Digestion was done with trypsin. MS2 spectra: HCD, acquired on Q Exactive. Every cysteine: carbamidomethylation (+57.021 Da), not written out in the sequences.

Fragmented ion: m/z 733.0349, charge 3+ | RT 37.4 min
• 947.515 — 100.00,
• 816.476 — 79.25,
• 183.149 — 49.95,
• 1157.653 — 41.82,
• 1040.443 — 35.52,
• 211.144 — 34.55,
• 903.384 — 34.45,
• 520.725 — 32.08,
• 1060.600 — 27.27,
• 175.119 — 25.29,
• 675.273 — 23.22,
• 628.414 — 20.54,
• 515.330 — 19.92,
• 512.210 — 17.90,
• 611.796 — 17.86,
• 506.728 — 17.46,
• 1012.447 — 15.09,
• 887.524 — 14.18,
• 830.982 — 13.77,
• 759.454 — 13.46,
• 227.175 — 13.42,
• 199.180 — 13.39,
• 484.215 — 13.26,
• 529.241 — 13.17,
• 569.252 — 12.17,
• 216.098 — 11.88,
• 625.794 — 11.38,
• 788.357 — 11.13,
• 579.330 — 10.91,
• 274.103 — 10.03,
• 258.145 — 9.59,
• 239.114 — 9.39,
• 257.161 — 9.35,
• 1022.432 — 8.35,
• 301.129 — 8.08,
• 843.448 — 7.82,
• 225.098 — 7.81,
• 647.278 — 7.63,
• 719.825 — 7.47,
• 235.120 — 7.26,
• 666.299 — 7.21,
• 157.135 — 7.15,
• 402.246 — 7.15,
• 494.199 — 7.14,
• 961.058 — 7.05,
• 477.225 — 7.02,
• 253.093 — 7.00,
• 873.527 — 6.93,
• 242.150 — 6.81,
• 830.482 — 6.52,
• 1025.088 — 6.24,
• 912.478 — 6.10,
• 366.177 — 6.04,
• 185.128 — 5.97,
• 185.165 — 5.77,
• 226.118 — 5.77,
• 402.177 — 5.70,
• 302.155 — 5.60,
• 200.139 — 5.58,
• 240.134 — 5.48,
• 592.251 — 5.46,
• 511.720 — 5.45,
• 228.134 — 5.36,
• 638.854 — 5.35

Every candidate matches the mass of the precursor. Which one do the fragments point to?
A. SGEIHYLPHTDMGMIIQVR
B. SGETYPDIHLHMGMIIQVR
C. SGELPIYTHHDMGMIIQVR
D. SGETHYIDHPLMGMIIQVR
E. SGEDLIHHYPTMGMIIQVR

Best fit: D

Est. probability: 99%
Fragment matches: y8 at 947.52, y7 at 816.48, int. PL-CO at 183.15, y10 at 1157.65, b9 at 1040.44, int. PL at 211.14, b8 at 903.38, b9²⁺ at 520.73, y9 at 1060.60, y1 at 175.12, b6 at 675.27, y5 at 628.41, y4 at 515.33, b5 at 512.21, a9 at 1012.45, y6 at 759.45, int. II at 227.18, int. II-CO at 199.18, a5 at 484.22, int. HYID at 529.24, b10²⁺ at 569.25, b11²⁺ at 625.79, b7 at 788.36, y10²⁺ at 579.33, b3 at 274.10, int. TH at 239.11, y2-NH3 at 257.16, b9-H2O at 1022.43, int. HY at 301.13, y14²⁺ at 843.45, int. DH-CO at 225.10, a6 at 647.28, b13²⁺ at 719.83, int. HP at 235.12, y3 at 402.25, b5-H2O at 494.20, int. DH at 253.09, int. IQ at 242.15, int. IDH at 366.18, int. THY at 402.18, int. LMG at 302.16, int. QV-CO at 200.14, b9-H2O²⁺ at 511.72, int. QV at 228.13